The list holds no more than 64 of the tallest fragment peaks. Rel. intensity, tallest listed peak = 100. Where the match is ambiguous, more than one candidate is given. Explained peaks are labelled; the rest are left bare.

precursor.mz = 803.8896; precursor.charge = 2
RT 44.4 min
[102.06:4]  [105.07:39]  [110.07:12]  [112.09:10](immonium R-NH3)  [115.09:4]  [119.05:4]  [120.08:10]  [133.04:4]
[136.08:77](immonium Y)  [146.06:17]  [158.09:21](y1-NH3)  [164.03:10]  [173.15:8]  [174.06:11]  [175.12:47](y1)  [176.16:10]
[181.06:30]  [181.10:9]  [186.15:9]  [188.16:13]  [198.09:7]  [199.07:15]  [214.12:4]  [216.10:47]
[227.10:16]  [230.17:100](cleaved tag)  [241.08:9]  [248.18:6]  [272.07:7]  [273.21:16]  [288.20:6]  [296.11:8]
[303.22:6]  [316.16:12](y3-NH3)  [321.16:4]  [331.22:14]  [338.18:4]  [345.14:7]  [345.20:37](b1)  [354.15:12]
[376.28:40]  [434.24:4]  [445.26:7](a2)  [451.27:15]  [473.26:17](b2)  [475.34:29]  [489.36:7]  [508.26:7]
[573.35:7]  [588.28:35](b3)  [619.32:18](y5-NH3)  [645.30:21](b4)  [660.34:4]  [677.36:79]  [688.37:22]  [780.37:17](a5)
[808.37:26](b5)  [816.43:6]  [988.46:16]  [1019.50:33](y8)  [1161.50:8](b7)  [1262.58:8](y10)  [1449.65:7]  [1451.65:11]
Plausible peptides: {"[TMT6plex]-DQDGYYW[Trp->Kynurenin]ITGR": "90%"}
Mods: a TMT 6/10/11-plex tag on the N-terminus and oxidation to kynurenine on W7 | Elemental formula: C69[13C]4H104N17[15N]O23 | Theoretical neutral mass: 1605.7626 Da | Precursor error: +1.3 ppm | Bonds covered: 7 of 10 | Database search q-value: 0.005 | Measured neutral mass: 1605.765 Da

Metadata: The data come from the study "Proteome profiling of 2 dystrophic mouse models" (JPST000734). Taxonomy: Mus musculus. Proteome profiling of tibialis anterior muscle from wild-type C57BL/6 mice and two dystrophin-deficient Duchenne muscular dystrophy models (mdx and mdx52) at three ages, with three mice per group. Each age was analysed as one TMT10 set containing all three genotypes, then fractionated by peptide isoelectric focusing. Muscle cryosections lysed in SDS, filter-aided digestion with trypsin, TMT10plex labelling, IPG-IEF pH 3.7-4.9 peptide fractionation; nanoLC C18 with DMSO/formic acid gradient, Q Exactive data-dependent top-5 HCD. Recorded for this sample: strain: C57BL/6 background; material: tibialis anterior muscle; health: mixed: healthy and Duchenne muscular dystrophy models; time: 80 weeks of age; multiplexed genotypes: wild type, mdx, mdx52 (3 mice each); fraction: IEF fraction 20. Proteins were cut into peptides with trypsin. Instrument and fragmentation method: Q Exactive, HCD.